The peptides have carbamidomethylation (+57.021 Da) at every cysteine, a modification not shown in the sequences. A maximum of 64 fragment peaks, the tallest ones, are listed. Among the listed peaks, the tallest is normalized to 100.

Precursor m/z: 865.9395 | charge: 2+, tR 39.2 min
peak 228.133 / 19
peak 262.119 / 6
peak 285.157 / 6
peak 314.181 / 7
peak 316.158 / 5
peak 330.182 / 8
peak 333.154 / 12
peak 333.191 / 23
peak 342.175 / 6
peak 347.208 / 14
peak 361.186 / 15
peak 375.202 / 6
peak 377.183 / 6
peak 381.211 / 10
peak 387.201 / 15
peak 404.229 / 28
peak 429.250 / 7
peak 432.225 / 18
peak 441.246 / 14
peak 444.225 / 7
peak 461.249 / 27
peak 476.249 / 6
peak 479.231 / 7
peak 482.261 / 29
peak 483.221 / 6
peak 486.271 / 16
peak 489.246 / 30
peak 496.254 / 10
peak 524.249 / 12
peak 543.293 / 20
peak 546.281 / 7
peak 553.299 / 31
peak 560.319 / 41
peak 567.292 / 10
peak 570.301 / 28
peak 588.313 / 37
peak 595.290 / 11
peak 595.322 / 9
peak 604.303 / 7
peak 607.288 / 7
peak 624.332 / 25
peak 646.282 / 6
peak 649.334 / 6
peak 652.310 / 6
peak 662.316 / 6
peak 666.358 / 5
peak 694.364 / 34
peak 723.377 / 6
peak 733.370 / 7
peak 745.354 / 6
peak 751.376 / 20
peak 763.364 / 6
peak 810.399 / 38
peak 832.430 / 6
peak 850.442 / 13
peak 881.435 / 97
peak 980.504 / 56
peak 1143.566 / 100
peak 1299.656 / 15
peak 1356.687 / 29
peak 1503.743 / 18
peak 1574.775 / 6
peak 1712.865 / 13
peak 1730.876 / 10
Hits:
1. GVAFGGVYVADAAATYAK - 99%
Modifications: none
Calculated mass: 1729.8675 Da
Mass error: -1.8 ppm
Backbone bonds with an ion: 13 of 17
Source protein: NADH-quinone oxidoreductase subunit N (nuoN, A0A0H3CAW8)
Precursor neutral mass: 1729.864 Da
Order not fixed by the main ion series: G1-V2, D11-A12, Y16-K18
Fragment assignments: y3 381.211 | y4 482.261 | y5 553.299 | y6 624.332 | y8 810.399 | y9 881.435 | y10 980.504 | y11 1143.566 | y13 1299.656 | y14 1356.687 | y15 1503.743 | y16 1574.775 | b3 228.133 | b4 375.202 | b5 432.225 | b6 489.246 | b7 588.313 | b8 751.376 | b9 850.442 | b7-H2O 570.301 | b8-H2O 733.370 | b9-H2O 832.430 | a4 347.208 | a5 404.229 | a6 461.249 | a7 560.319 | a8 723.377 | precursor 1730.876 | internal FGG 262.119 | internal AFGG 333.154 | internal FGGV 361.186 | internal GGVY 377.183

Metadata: The specimen is from Caulobacter vibrioides NA1000. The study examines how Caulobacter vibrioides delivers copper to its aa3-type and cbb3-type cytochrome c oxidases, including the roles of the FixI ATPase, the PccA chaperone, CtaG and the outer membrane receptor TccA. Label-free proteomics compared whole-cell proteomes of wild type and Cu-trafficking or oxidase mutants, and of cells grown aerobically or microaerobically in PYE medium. Recorded for this sample: strain: NA1000; material: whole cells. Enzyme: trypsin. The data come from timsTOF Pro.